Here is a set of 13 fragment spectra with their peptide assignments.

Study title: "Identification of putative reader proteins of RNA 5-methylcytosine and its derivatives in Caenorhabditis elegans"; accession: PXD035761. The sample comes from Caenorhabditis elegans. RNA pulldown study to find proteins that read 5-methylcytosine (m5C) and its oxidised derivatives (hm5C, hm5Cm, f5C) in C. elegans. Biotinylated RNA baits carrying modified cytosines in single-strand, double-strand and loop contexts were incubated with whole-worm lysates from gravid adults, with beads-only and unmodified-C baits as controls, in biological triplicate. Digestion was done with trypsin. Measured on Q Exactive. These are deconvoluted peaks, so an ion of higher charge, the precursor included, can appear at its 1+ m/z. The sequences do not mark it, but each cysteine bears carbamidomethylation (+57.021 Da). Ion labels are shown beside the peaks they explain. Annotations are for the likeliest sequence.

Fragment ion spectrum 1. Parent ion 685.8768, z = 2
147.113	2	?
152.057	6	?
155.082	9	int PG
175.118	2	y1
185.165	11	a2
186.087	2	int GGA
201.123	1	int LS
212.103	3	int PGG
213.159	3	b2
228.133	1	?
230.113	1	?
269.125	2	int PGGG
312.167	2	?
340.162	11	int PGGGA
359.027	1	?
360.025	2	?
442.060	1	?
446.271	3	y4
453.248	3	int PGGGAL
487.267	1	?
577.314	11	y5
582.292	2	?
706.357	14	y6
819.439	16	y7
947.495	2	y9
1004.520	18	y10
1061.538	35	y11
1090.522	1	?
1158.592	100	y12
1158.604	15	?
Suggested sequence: LVPGGGALEMALSR
Match confidence: 0.99
Error: +0.2 ppm | Cleavages seen: 9 of 13 | Stretches of unproven order: L1-V2, G6-A7, A11-S13

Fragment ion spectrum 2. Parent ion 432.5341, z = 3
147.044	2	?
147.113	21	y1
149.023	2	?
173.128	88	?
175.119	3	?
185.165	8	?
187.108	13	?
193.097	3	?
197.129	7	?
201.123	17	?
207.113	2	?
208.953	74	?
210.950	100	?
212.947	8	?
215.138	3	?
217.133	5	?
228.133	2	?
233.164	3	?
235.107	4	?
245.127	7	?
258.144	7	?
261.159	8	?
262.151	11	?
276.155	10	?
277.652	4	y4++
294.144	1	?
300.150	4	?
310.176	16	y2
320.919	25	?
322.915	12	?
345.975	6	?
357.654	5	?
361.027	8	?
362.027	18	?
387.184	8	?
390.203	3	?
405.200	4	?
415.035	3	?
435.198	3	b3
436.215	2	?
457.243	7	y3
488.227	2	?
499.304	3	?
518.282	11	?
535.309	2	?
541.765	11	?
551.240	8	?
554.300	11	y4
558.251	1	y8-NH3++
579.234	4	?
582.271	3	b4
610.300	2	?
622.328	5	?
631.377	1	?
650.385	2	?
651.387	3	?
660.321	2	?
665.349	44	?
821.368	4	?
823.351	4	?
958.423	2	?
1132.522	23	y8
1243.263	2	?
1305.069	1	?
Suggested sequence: YDRFCPFYK
Match confidence: 0.90
Error: -0.0 ppm | Cleavages seen: 7 of 8 | Stretches of unproven order: D2-R3

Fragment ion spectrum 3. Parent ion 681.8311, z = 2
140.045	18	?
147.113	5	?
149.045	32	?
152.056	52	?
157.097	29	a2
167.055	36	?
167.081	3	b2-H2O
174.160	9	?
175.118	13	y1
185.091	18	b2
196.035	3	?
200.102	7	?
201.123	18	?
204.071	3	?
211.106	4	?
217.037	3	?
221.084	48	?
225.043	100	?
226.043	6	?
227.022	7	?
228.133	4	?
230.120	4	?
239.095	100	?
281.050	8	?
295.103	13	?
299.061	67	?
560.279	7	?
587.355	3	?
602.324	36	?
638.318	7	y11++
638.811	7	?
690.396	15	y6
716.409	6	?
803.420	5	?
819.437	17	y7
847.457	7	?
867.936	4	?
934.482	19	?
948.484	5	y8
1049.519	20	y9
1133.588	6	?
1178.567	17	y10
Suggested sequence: SPETEESMALLR
Match confidence: 0.99
Error: -1.5 ppm | Cleavages seen: 7 of 11 | Stretches of unproven order: S7-L11

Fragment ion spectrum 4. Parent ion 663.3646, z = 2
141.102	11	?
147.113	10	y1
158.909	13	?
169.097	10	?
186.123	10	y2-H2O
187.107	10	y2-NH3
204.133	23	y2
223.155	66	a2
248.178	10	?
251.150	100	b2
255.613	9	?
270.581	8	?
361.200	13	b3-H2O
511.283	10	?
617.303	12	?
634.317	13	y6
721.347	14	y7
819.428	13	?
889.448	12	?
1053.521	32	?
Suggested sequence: HLQLLSPFGEGK
Match confidence: 0.90
Error: +0.5 ppm | Cleavages seen: 5 of 11 | Stretches of unproven order: H1-L2, Q3-L5, P7-E10

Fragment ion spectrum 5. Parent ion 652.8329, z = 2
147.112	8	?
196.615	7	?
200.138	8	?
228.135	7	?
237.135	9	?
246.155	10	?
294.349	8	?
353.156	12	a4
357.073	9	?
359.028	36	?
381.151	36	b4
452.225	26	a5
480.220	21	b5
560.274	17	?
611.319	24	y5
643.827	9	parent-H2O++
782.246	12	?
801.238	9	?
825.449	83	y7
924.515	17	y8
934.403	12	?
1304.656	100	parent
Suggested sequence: AGDHVTIVSYSR
Match confidence: 0.90
Error: -0.6 ppm | Cleavages seen: 3 of 11 | Stretches of unproven order: A1-H4, T6-I7, V8-R12

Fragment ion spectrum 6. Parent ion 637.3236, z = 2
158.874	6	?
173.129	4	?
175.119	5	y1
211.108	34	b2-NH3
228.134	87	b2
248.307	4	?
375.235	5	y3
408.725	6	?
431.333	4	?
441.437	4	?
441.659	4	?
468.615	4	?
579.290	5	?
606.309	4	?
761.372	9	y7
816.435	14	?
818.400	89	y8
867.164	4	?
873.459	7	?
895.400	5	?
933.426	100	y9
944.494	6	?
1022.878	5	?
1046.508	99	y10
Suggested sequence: VQIDGPSSDVTR
Match confidence: 0.99
Error: +1.3 ppm | Cleavages seen: 6 of 11 | Stretches of unproven order: V1-Q2, P6-D9, V10-T11

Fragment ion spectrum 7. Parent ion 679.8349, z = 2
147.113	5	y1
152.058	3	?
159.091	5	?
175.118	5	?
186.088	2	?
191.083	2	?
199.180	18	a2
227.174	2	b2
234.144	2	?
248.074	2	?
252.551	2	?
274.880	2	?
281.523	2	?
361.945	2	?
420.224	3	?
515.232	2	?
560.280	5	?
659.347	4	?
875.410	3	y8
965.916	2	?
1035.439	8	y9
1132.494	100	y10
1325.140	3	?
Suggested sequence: ILPCDNLDEAAK
Match confidence: 0.90
Error: +0.4 ppm | Cleavages seen: 4 of 11 | Stretches of unproven order: D5-A11

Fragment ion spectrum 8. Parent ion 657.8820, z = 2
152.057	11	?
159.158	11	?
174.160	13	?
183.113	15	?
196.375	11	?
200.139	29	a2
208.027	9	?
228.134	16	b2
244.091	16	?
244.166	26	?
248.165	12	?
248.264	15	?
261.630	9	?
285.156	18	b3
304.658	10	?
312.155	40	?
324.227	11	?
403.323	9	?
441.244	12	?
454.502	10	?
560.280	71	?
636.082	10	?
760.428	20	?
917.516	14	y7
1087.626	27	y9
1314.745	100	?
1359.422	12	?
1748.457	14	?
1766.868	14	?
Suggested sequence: NLGLMQEIIRK
Match confidence: 0.90
Error: +0.4 ppm | Cleavages seen: 3 of 10 | Stretches of unproven order: N1-L2, M5-K11

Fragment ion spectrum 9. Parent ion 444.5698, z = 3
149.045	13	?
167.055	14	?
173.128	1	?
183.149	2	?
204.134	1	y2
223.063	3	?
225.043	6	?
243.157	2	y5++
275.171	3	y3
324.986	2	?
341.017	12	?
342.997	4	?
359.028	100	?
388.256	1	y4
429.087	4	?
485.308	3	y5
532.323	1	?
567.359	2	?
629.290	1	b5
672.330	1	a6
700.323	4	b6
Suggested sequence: DEREVAFPIAGK
Match confidence: 0.90
Error: -0.4 ppm | Cleavages seen: 6 of 11 | Stretches of unproven order: D1-V5, G11-K12

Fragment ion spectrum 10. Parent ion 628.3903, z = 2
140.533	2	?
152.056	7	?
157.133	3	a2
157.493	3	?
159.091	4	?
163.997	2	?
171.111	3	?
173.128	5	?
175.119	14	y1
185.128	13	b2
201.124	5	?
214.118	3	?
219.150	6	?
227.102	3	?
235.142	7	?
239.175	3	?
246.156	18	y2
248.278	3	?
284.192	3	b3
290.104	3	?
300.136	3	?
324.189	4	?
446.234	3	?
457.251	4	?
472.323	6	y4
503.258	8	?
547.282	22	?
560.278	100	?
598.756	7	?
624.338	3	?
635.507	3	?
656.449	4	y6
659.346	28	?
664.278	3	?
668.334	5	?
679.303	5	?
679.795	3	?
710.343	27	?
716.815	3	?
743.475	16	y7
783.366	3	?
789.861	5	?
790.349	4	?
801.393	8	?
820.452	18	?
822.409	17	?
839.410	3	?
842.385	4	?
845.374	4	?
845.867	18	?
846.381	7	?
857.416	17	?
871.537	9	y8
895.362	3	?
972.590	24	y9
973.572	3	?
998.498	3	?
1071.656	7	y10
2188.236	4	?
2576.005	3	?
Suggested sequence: LAVTQSAILLAR
Match confidence: 0.99
Error: +0.1 ppm | Cleavages seen: 8 of 11 | Stretches of unproven order: L1-A2, A7-I8

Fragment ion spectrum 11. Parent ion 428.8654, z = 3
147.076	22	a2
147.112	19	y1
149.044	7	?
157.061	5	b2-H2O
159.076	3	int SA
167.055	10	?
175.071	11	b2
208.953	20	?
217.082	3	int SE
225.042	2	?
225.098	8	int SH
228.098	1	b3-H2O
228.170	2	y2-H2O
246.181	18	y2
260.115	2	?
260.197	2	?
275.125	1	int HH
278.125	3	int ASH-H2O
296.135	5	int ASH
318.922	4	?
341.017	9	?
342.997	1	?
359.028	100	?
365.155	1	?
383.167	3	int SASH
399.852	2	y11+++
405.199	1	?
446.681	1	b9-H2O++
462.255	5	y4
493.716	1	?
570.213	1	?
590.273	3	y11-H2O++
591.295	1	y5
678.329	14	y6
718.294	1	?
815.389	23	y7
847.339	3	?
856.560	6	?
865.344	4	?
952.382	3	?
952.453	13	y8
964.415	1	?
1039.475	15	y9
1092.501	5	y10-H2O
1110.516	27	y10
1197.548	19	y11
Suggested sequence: SSASHHSESEVK
Match confidence: 0.99
Error: +0.1 ppm | Cleavages seen: 10 of 11 | Stretches of unproven order: S9-E10

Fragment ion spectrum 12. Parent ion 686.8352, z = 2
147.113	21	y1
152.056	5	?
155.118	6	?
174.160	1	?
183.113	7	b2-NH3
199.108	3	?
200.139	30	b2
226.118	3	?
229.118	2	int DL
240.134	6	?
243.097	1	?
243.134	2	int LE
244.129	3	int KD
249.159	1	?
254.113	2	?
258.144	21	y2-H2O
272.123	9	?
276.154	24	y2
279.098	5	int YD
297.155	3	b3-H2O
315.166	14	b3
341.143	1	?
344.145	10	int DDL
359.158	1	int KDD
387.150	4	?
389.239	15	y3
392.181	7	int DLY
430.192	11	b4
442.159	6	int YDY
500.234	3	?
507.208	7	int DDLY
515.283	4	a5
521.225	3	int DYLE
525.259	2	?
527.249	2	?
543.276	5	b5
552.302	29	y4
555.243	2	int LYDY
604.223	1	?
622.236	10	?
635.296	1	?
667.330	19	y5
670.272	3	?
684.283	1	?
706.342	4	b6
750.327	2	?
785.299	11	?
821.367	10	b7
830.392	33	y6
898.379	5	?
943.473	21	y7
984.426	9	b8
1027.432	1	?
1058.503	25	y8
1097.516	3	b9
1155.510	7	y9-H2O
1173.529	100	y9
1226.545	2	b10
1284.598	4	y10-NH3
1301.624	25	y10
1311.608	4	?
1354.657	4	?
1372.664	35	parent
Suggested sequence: AKDDLYDYLEK
Match confidence: 0.99
Error: +0.0 ppm | Cleavages seen: 10 of 10 | Stretches of unproven order: none

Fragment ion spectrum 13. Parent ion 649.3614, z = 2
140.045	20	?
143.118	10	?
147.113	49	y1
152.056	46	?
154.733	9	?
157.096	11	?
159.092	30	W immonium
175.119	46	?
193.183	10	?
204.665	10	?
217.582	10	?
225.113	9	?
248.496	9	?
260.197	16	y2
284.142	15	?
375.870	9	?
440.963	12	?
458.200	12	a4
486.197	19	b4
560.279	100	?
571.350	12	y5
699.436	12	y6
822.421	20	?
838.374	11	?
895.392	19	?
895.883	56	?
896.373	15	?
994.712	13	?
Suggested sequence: (-17.03)-QTSWIKPDVLK
Match confidence: 0.99
Error: +0.4 ppm | Cleavages seen: 5 of 10 | Stretches of unproven order: Q1-W4, P7-V9